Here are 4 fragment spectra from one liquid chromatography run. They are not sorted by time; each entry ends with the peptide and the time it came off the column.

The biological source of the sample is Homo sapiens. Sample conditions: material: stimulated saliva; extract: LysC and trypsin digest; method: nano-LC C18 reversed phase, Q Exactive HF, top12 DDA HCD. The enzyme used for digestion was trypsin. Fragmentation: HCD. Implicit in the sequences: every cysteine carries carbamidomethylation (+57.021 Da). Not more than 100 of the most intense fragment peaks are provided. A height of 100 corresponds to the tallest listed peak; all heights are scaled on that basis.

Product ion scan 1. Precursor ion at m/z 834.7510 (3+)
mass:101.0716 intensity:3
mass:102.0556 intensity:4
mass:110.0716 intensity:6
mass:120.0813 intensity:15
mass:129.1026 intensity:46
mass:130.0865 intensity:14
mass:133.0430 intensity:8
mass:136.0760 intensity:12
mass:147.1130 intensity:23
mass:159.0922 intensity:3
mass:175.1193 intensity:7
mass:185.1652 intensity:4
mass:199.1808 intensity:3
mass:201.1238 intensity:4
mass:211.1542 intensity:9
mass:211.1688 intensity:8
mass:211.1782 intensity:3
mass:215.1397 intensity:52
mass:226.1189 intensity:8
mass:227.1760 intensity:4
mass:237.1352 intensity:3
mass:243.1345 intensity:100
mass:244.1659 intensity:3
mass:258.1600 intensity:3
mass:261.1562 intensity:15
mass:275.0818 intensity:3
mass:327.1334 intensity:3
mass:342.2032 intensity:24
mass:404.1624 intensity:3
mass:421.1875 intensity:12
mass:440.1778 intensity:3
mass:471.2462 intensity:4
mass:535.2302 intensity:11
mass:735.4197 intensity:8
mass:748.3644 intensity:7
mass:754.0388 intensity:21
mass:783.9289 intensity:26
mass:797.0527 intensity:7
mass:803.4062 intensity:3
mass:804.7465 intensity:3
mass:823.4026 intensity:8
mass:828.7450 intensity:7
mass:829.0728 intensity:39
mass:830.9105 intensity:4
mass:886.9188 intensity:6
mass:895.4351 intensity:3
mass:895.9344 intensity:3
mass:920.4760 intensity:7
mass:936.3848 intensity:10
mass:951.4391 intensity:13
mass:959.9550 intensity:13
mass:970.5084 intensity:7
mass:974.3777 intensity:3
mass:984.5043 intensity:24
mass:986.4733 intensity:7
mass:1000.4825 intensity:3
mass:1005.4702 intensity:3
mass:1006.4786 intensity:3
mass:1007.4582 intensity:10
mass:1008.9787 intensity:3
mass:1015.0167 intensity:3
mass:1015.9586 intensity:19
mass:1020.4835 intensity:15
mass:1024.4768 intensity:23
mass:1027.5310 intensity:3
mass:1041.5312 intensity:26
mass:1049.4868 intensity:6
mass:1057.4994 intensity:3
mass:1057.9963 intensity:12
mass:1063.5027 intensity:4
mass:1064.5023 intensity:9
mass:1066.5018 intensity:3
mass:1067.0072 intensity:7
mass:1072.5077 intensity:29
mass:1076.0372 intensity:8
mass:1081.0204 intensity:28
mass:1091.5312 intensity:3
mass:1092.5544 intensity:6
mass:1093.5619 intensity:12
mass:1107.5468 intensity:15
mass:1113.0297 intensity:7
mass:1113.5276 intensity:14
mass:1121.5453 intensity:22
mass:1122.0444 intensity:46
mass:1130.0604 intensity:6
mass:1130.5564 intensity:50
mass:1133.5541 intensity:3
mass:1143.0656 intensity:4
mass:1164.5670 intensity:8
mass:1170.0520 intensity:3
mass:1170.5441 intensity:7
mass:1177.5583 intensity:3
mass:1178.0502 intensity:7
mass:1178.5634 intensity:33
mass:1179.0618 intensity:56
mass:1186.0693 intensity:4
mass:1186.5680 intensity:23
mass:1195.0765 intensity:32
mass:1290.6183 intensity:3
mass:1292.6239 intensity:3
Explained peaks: b2+ at 243.13 | b20++ M+1 at 1179.06 | a2+ at 215.14 | y19++ at 1130.56 | y1-H2O+ at 129.10 | y19-NH3++ at 1122.04 | p-NH3+++ at 829.07 | b20++ at 1178.56 | y20++ at 1195.08 | y18-NH3++ at 1072.51 | y18++ at 1081.02 | b13++ at 783.93 | b18++ at 1041.53 | b3+ at 342.20 | b17++ at 984.50 | y1+ at 147.11 | y20-NH3++ at 1186.57 | y17++ at 1024.48 | b19++ at 1121.55 | y19+++ at 754.04 | y17-NH3++ at 1015.96 | y2+ at 261.16 | b19-NH3++ M+1 at 1113.53 | y1-NH3+ at 130.09 | y16++ at 959.96 | y16-NH3++ at 951.44 | y3+ at 421.19 | y4+ at 535.23 | y8+ at 936.38 | Imm-C(cam) at 133.04 | b20-NH3++ M+1 at 1170.54 | p-H2O+++ at 828.75 | b19-NH3++ at 1113.03 | y20+++ at 797.05 | y15-NH3++ at 886.92 | y20-H2O++ at 1186.07 | y14++ at 830.91 | Imm-E at 102.06 | internal-EVLE at 471.25 | internal-NC at 275.08 | y15++ M+1 at 895.93 | b20-NH3++ at 1170.05 | y15++ at 895.44 | y3-NH3+ at 404.16
Likeliest peptide: IEVLEEELRLARDANSENCNK
Confidence: 99%
RT (min): 111.3

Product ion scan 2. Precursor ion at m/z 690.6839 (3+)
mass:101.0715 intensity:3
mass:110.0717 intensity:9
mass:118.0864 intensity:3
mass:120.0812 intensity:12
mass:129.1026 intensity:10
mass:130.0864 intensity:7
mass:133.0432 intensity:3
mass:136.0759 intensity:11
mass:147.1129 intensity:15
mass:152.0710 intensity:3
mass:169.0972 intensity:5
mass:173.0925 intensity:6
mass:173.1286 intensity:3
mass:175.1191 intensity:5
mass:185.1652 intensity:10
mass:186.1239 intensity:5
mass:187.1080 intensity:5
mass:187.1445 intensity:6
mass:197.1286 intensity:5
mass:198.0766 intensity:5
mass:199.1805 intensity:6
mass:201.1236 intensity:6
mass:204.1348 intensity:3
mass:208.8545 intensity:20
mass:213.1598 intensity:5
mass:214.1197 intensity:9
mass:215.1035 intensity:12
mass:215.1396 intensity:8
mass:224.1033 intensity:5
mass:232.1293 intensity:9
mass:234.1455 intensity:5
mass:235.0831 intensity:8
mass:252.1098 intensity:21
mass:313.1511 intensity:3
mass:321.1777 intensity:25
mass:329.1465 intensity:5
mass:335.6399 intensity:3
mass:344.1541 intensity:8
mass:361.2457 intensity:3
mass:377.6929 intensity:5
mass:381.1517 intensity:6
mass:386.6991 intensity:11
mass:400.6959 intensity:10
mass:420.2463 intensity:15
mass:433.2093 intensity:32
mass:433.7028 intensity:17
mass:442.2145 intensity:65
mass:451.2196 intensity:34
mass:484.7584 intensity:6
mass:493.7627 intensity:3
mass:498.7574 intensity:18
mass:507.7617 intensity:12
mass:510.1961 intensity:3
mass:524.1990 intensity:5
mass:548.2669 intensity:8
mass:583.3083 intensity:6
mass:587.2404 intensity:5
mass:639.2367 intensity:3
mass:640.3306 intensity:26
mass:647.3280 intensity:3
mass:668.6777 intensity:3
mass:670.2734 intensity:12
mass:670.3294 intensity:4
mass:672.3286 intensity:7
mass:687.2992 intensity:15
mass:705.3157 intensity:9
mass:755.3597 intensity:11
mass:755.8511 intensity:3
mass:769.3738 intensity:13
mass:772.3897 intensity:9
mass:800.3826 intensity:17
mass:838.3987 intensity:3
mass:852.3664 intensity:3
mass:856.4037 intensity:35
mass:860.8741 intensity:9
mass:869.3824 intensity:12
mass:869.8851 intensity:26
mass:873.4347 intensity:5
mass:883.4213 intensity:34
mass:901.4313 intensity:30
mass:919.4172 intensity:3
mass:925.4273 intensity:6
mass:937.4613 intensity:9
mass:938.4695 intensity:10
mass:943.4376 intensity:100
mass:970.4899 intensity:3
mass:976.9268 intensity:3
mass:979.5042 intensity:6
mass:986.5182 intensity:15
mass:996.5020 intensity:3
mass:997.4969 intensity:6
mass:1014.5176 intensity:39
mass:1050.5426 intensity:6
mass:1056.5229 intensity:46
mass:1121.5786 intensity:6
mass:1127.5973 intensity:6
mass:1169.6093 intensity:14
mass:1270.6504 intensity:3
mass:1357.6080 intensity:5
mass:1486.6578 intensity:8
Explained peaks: y9+ at 943.44 | b9-H2O++ at 442.21 | y10+ at 1056.52 | b10+ at 1014.52 | y8+ at 856.40 | b9-H2O+ at 883.42 | b9++ at 451.22 | b9+ at 901.43 | y6+ at 640.33 | y3+ at 321.18 | b10-H2O++ at 498.76 | b8+ at 800.38 | y1+ at 147.11 | b7+ at 687.30 | y4+ at 420.25 | a10+ at 986.52 | y11+ at 1169.61 | y7+ at 769.37 | b7-NH3+ at 670.27 | b10++ at 507.76 | Imm-Y at 136.08 | b8++ at 400.70 | y1-H2O+ at 129.10 | y14++ at 772.39 | b7++ at 344.15 | internal-IT at 215.14 | y1-NH3+ at 130.09 | b10-NH3+ at 997.50 | y5+ at 583.31 | internal-IS at 201.12 | internal-IT-CO at 187.14 | b11+ at 1127.60 | y9-H2O+ at 925.43 | internal-VS-H2O at 169.10 | a9+ at 873.43 | internal-VS at 187.11 | y2+ at 234.15 | internal-IT-H2O at 197.13 | b7-NH3++ at 335.64 | a1+ at 101.07 | b10-H2O+ at 996.50 | y12+ at 1270.65 | Imm-C(cam) at 133.04 | y8-H2O+ at 838.40 | internal-IS-CO at 173.13
Likeliest peptide: QGARGGCITLISSEGYVSSK
Confidence: 99%
RT (min): 91.7

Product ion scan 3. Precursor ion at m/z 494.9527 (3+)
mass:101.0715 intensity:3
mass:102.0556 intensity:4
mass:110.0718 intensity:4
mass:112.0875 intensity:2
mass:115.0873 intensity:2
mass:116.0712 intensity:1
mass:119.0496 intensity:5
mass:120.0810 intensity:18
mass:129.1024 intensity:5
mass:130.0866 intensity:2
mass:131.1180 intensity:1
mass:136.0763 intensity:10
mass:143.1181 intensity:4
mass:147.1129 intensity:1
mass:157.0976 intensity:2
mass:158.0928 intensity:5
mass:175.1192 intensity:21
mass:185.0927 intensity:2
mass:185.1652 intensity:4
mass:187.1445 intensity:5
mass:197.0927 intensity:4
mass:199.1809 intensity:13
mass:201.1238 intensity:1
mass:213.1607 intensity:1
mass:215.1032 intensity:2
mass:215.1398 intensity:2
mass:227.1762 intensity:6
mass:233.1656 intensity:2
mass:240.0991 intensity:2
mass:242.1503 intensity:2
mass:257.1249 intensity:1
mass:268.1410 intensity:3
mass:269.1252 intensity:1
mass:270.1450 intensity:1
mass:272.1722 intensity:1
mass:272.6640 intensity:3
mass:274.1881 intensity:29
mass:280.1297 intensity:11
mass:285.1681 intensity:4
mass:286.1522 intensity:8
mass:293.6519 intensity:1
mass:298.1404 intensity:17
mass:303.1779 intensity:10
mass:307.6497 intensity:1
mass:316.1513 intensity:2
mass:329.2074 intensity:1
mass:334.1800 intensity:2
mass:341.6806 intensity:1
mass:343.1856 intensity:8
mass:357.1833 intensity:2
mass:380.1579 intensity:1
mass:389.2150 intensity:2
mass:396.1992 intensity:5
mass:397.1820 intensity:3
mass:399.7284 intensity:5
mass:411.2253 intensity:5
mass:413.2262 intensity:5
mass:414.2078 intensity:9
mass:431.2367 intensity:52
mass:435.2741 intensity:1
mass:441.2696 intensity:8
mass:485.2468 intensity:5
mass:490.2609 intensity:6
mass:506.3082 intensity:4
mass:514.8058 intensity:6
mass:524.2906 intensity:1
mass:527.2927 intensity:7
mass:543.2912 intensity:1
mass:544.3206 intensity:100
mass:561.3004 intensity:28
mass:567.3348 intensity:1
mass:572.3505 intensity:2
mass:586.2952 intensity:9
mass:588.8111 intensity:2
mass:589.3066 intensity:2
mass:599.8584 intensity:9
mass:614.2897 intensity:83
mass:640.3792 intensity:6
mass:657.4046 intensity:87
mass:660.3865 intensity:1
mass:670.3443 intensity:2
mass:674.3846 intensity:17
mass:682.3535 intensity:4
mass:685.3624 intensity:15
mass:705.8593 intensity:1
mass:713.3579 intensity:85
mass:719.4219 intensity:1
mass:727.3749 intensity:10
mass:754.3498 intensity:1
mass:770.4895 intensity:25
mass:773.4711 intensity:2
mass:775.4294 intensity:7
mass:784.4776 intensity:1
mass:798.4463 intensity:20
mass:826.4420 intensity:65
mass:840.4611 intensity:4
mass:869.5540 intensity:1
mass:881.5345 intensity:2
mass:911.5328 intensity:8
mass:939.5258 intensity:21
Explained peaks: y4+ at 544.32 | y5+ at 657.40 | b7+ at 713.36 | b6+ at 614.29 | b8+ at 826.44 | y3+ at 431.24 | y6+ at 770.49 | b9+ at 939.53 | y1+ at 175.12 | a8+ at 798.45 | a7+ at 685.36 | internal-LL-CO at 199.18 | y2+ at 303.18 | a6+ at 586.30 | b4+ at 414.21 | a9+ at 911.53 | y2-NH3+ at 286.15 | y4-NH3+ at 527.29 | internal-LL at 227.18 | y5-NH3+ at 640.38 | b5+ at 485.25 | y1-NH3+ at 158.09 | y3-H2O+ at 413.23 | b4-H2O+ at 396.20 | Imm-E at 102.06 | internal-VL-CO at 185.17 | b3+ at 285.17 | a2+ at 101.07 | b4-NH3+ at 397.18 | b3-NH3+ at 268.14 | y4++ at 272.66 | b7++ at 357.18 | Imm-R-NH3 at 112.09 | internal-LQ at 242.15 | y7+ at 869.55 | internal-QQ at 257.12 | internal-VL at 213.16 | y5++ at 329.21 | b6++ at 307.65
Likeliest peptide: GAREAEVLLLQQR
Confidence: 99%
RT (min): 92.7

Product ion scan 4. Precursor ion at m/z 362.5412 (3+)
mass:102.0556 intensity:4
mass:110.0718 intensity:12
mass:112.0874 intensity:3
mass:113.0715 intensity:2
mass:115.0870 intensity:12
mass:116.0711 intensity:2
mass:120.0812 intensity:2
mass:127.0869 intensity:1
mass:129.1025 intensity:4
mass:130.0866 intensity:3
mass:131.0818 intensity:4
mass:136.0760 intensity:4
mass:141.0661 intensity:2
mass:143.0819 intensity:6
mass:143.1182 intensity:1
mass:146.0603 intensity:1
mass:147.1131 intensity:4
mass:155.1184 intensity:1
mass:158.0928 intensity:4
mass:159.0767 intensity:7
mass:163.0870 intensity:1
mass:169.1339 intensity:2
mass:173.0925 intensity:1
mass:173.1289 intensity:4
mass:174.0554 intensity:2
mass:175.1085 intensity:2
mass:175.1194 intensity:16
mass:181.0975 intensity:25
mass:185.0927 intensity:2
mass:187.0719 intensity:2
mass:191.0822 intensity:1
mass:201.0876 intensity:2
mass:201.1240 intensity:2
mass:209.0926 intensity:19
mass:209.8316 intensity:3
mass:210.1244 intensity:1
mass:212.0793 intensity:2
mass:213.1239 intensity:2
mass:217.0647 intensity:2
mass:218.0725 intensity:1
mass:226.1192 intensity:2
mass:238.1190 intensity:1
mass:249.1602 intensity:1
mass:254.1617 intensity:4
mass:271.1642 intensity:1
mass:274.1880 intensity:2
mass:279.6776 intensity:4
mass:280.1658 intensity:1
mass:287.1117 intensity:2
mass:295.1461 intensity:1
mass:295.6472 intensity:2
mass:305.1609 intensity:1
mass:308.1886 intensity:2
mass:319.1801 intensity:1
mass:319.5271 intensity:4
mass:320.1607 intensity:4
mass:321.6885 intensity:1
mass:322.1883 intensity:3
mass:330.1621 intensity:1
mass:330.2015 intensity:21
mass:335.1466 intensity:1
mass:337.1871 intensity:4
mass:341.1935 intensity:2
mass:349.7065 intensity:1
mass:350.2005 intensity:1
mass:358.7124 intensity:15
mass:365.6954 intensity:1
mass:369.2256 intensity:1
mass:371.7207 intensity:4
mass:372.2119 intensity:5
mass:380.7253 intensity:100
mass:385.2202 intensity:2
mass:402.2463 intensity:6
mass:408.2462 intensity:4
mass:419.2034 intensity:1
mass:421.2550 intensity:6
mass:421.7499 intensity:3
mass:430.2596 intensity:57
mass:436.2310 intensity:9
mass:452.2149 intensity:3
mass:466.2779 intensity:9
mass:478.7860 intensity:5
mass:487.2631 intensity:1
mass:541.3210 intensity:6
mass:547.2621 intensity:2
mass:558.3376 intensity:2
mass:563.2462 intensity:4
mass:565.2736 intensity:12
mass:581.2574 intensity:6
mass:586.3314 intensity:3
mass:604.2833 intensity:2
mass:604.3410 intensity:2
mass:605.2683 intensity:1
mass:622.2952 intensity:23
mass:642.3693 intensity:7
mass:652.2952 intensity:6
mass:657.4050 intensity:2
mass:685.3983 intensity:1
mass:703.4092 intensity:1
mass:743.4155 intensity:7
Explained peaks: y6++ at 380.73 | y7++ at 430.26 | y5++ at 330.20 | b2-H2O+ at 209.09 | y1+ at 175.12 | y5-NH3+ at 642.37 | y6-NH3+ at 743.42 | y4-NH3+ at 541.32 | y3+ at 402.25 | y7-H2O++ at 421.26 | y8++ at 478.79 | y6-NH3++ at 372.21 | y6-H2O++ at 371.72 | y8+++ at 319.53 | y1-NH3+ at 158.09 | internal-VT-CO at 173.13 | a1+ at 102.06 | y4++ at 279.68 | y7-NH3++ at 421.75 | Imm-R-NH3 at 112.09 | internal-VT at 201.12 | y2+ at 274.19 | y3-NH3+ at 385.22 | y5-NH3++ at 321.69 | internal-TTRQ at 487.26 | y4-NH3++ at 271.16
Likeliest peptide: EPVTTRQVR
Confidence: 99%
RT (min): 26.5